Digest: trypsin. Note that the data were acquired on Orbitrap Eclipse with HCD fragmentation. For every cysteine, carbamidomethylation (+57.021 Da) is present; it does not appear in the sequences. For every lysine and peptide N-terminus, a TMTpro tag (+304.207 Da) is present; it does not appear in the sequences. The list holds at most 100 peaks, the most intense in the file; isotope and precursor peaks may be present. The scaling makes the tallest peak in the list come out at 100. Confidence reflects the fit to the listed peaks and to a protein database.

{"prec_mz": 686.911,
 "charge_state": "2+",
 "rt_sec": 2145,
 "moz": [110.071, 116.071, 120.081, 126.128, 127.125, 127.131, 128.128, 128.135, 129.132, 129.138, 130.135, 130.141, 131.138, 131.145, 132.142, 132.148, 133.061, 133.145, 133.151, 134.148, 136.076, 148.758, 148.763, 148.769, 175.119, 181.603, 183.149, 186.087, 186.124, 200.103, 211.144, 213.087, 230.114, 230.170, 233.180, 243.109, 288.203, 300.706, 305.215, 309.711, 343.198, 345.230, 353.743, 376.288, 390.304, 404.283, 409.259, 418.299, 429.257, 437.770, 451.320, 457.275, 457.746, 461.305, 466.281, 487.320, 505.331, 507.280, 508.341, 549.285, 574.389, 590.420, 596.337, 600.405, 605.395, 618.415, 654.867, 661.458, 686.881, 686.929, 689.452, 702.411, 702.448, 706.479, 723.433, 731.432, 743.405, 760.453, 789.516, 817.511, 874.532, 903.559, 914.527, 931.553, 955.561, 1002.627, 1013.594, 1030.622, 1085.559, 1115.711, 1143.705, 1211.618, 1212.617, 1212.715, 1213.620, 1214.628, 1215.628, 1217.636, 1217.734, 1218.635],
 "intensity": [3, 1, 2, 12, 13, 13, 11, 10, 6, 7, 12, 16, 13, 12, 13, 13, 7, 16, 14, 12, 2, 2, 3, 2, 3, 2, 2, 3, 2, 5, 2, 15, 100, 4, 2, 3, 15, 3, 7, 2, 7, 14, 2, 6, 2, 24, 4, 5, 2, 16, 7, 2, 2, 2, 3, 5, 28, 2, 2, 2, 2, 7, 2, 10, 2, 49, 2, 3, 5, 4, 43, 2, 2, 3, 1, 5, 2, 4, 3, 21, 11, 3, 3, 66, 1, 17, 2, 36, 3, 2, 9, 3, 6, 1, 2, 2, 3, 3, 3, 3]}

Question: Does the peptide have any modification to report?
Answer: None.

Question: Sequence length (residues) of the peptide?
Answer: Residue count: 11.

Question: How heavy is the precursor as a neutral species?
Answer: 1371.807 Da, obtained as 2 × (m/z − 1.00728).

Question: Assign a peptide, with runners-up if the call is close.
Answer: VTIAQGGVLPN 0.99

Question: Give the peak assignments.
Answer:
230.114 y2
343.198 y3
404.283 b1
505.331 b2
618.415 b3
689.452 b4
817.511 b5
874.532 b6
931.553 b7
1030.622 b8
1143.705 b9
213.087 y2-NH3
487.320 b2-H2O
600.405 b3-H2O
914.527 b7-NH3
1013.594 b8-NH3
376.288 a1
590.420 a3
661.458 a4
789.516 a5
903.559 a7
1002.627 a8
1115.711 a9
183.149 internal LP-CO
186.087 internal QG
200.103 internal AQ
211.144 internal LP
243.109 internal QGG
305.215 whole tag
126.128 reporter ion
127.125 reporter ion
127.131 reporter ion
128.128 reporter ion
128.135 reporter ion
129.132 reporter ion
129.138 reporter ion
130.135 reporter ion
130.141 reporter ion
131.138 reporter ion
131.145 reporter ion
132.142 reporter ion
132.148 reporter ion
133.145 reporter ion
133.151 reporter ion
134.148 reporter ion

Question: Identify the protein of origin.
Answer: Histone H2A type 1-B (H2ac4, C0HKE1), residues 101 to 111; the same sequence is also encoded elsewhere (other genes: 11).

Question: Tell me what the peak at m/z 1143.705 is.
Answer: The peak at m/z 1143.705 is b9: the first 9 residues (VTIAQGGVL), charge 1+.

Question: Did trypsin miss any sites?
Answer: Zero.